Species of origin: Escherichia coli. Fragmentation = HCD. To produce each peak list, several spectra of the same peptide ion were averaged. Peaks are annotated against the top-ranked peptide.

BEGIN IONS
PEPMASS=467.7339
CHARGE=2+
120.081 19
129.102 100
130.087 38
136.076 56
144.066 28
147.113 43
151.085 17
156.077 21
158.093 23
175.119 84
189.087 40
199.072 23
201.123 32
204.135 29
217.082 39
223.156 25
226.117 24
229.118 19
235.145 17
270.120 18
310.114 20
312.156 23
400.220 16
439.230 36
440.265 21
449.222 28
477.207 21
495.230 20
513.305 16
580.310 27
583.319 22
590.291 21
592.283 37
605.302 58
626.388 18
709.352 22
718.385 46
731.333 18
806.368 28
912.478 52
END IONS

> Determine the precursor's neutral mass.
Multiplying (m/z − 1.00728) by 2 gives a neutral mass of 933.453 Da.

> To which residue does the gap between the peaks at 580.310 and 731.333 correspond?
The peaks are 151.023 apart, matching glutamate (E) with a sodium ion in place of a proton with residue mass 151.025.

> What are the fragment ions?
ion	m/z
y1+ +K	147.113
y2+ +G	204.135
y5+ +HLE(na)	605.302
y6+ +L	718.385
b2+ +DT	217.082
b5+ +LHL	580.310
b6+ +E(na)	731.333
y1-H2O+	129.102
y1-NH3+	130.087
b2-H2O+	199.072
b3-H2O+	312.156
a2+	189.087

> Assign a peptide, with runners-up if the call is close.
DTLHLEGK + a sodium ion in place of a proton (+21.982 Da) (site open) - firm, 99%

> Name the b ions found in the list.
b2, b5 and b6.

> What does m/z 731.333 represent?
It is b6+ at m/z 731.333: the first 6 residues (DTLHLE), charge 1+.

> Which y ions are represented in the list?
y1, y2, y5 and y6.

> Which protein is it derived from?
Small ribosomal subunit protein bS1 (rpsA, P0AG67), residues 143 to 150.